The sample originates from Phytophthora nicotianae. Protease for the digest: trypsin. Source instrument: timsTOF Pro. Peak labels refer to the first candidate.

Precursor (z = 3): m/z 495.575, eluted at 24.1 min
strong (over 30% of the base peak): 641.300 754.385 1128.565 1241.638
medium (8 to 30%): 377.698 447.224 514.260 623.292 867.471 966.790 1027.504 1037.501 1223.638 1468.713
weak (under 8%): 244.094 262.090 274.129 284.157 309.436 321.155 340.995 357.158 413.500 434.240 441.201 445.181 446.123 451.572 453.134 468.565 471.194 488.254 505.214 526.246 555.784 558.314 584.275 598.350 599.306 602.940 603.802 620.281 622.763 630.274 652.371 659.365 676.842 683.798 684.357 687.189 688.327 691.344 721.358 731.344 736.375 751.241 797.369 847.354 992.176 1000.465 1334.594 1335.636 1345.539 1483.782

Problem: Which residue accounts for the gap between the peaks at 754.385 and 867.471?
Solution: Spacing 113.086 -> leucine or isoleucine (L/I), residue mass 113.084.

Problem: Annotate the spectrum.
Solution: y5 = 447.224 | y6 +H = 584.275 | y7 +G = 641.300 | y7²⁺ = 321.155 | y8 +L = 754.385 | y8²⁺ = 377.698 | y9 +L = 867.471 | y9²⁺ = 434.240 | y10 +C(+57.02) = 1027.504 | y10²⁺ = 514.260 | y11 +T = 1128.565 | y12 +I = 1241.638 | b2 +DQ = 244.094 | b6 = 731.344 | y12-H2O = 1223.638 | y13-NH3²⁺ = 676.842 | b4-NH3 = 441.201 | internal ITC(+57.02)L = 488.254

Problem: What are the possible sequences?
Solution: DQITC(+57.02)LLGHN(+0.98)GAGK
Confidence: 90%
Competing matches: none in contention

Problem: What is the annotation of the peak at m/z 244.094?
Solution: The peak at m/z 244.094 belongs to b2, i.e. the first 2 residues (DQ), charge 1+.

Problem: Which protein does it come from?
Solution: ABC transporter A family member 1 (AM587_10016424, A0A0W8AZN0), residues 799 to 812 (other genes whose proteins hold it: 28).